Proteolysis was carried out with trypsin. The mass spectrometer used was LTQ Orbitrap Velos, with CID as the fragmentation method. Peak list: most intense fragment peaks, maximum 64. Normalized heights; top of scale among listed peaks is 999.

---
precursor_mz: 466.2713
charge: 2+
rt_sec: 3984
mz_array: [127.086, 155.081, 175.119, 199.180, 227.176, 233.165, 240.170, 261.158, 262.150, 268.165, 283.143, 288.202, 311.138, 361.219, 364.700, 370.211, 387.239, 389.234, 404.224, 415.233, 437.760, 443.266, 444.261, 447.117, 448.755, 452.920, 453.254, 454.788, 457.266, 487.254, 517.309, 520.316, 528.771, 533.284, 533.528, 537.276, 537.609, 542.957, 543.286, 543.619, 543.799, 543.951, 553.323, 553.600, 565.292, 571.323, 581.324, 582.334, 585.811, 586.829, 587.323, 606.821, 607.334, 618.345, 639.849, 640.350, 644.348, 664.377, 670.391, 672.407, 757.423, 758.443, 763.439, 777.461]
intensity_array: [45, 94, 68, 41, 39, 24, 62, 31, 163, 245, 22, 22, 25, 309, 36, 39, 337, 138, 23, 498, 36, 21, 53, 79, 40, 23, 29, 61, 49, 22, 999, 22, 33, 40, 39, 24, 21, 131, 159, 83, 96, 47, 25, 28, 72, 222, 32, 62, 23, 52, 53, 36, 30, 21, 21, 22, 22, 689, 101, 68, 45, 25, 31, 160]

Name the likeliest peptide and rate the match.
1. GPLFGVVSR, high

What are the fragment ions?
517.309 = y5; 664.377 = y6; 415.233 = b4; 387.239 = a4; 361.219 = y3; 268.165 = b3; 571.323 = b6; 262.150 = y2; 777.461 = y7; 389.234 = y7^2; 670.391 = b7; 155.081 = b2; 175.119 = y1; 240.170 = a3; 457.266 = parent-18^2; 757.423 = b8; 127.086 = a2; 437.760 = y8^2; 261.158 = internal-LF; 233.165 = internal-LF-28

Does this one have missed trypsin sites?
No missed cleavages.